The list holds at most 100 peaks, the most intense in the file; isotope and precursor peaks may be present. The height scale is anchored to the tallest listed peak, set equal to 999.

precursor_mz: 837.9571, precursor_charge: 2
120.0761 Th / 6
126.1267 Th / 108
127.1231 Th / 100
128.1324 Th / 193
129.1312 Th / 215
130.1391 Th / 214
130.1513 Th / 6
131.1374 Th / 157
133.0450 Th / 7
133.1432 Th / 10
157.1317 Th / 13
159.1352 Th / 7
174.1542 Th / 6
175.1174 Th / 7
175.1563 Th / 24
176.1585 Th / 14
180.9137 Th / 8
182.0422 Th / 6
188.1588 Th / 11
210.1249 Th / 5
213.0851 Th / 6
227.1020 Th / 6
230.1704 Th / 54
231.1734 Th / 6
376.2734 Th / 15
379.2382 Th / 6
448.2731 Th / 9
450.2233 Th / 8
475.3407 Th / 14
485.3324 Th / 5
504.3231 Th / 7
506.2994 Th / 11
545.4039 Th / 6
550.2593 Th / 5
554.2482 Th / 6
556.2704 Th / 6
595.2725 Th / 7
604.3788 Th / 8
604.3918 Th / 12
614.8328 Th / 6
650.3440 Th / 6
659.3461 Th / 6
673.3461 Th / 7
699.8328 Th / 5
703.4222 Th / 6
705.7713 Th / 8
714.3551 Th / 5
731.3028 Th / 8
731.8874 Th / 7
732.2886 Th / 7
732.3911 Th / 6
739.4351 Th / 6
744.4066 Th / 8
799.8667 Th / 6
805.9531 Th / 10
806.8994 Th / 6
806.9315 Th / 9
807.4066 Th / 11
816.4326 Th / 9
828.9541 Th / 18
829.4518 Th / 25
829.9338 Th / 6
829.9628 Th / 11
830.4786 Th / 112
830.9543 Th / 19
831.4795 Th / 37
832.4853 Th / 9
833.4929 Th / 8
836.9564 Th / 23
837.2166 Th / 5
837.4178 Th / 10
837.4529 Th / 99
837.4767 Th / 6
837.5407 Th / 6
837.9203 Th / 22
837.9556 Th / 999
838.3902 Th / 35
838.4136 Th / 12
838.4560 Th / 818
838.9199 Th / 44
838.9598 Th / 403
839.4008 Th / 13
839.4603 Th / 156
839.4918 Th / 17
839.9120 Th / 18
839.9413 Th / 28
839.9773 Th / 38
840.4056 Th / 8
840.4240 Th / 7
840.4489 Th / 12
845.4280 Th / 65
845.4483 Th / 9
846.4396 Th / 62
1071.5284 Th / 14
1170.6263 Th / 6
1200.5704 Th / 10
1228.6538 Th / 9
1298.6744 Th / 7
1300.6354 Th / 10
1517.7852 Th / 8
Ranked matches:
1) [TMT6plex]-FAGPQDPEEVK[TMT6plex] [confident, 99%]
Modifications: a TMT 6/10/11-plex tag on the N-terminus and a TMT 6/10/11-plex tag on K11 | Molecular formula: C70[13C]8H121N15[15N]2O23 | Monoisotopic mass: 1673.9030 Da | Mass error: -2.0 ppm | Explained intensity: 81% | Stretches of unproven order: P4-D6, P7-E8
Fragment ions: 376.2734 is y1 | 475.3407 is y2 | 604.3918 is y3 | 830.4786 is y5 | 1170.6263 is y8 | 1298.6744 is y10 | 448.2731 is b2 | 845.4280 is b6 | 1071.5284 is b8 | 1200.5704 is b9 | 828.9541 is precursor-H2O 2+ | 829.4518 is precursor-NH3 2+ | 837.9556 is precursor 2+ | 230.1704 is intact tag | 126.1267 is reporter ion | 127.1231 is reporter ion | 128.1324 is reporter ion | 129.1312 is reporter ion | 130.1391 is reporter ion | 131.1374 is reporter ion | 231.1734 is intact tag iso1 | 831.4795 is y5 iso1 | 832.4853 is y5 iso2 | 833.4929 is y5 iso3 | 838.4560 is precursor 2+ iso1 | 838.9598 is precursor 2+ iso2 | 839.4603 is precursor 2+ iso3

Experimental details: The sample: organism: Haematococcus pluvialis; material: extracellular vesicles from culture medium; treatment: high light (350 µmol/m2/s) and sodium acetate (45 mM) stress; extract: exosome protein extraction kit, tryptic peptides; method: TMT labelling, HPLC fractionation, LC-MS/MS. Proteins were subjected to digestion with trypsin.